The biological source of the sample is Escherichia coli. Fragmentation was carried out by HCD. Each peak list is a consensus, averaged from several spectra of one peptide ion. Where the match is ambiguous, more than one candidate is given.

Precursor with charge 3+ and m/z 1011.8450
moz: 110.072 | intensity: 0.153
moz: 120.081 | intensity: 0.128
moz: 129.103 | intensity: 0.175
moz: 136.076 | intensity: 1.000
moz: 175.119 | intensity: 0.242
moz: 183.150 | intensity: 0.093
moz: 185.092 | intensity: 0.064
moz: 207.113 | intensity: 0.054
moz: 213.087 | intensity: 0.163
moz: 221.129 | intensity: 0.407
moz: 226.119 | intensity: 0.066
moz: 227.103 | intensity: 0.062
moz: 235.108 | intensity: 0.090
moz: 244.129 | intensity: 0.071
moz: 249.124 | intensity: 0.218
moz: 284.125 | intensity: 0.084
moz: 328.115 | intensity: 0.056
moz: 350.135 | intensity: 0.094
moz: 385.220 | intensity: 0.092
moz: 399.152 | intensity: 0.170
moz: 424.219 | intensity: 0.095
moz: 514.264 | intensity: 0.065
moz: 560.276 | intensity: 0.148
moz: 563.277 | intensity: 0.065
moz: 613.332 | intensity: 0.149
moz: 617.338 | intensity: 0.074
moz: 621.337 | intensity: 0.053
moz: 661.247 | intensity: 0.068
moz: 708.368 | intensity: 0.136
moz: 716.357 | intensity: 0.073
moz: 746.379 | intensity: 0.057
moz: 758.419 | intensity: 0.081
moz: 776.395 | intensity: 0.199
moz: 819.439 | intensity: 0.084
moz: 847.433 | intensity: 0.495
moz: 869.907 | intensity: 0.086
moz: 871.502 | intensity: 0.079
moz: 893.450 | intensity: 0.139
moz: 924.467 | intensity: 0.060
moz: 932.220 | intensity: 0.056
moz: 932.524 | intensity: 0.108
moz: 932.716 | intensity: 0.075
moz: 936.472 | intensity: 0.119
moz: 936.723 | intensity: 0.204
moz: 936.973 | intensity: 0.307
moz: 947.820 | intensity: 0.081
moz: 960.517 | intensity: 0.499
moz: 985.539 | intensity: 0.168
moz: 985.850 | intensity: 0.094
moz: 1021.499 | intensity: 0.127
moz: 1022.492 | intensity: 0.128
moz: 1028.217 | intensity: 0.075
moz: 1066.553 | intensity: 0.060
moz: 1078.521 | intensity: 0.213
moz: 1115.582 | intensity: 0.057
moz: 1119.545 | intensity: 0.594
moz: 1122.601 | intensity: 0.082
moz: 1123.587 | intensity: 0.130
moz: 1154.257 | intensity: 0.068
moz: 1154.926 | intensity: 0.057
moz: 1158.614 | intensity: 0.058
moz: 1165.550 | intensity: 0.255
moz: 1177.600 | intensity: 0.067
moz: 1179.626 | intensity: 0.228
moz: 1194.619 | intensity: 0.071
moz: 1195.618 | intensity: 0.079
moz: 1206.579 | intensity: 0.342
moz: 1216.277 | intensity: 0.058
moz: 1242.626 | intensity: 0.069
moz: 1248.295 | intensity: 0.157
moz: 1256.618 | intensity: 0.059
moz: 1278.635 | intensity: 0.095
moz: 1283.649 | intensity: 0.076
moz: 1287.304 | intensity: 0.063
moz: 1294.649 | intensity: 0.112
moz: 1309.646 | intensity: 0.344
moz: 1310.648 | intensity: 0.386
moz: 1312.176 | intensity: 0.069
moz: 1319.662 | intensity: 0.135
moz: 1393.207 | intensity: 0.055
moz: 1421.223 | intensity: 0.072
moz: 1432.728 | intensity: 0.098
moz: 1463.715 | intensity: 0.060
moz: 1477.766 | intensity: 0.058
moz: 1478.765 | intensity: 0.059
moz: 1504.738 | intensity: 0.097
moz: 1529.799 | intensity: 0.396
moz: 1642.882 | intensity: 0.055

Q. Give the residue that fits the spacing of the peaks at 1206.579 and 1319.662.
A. Delta = 113.083; match: leucine or isoleucine (L/I) (residue mass 113.084).

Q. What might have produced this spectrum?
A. TFYGSYATGSLDKLPLLSPEFENNTIR
Assignment confidence: almost certain, 99%

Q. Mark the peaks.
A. 175.119 y1; 617.338 y5; 746.379 y6; 893.450 y7; 1022.492 y8; 1119.545 y9; 560.276 y9(2+); 1206.579 y10; 1319.662 y11; 1529.799 y13; 1642.882 y14; 1122.601 y20(2+); 1393.207 y25(2+); 249.124 b2; 1504.738 b14; 708.368 y12-NH3(2+); 221.129 a2; 120.081 immonium F; 136.076 immonium Y

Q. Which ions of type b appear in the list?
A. b2 and b14.

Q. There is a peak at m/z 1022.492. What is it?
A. Ion y8 is the peak at m/z 1022.492: the last 8 residues (EFENNTIR), charge 1+.

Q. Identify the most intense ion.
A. m/z 136.076 = immonium Y; the immonium ion of tyrosine.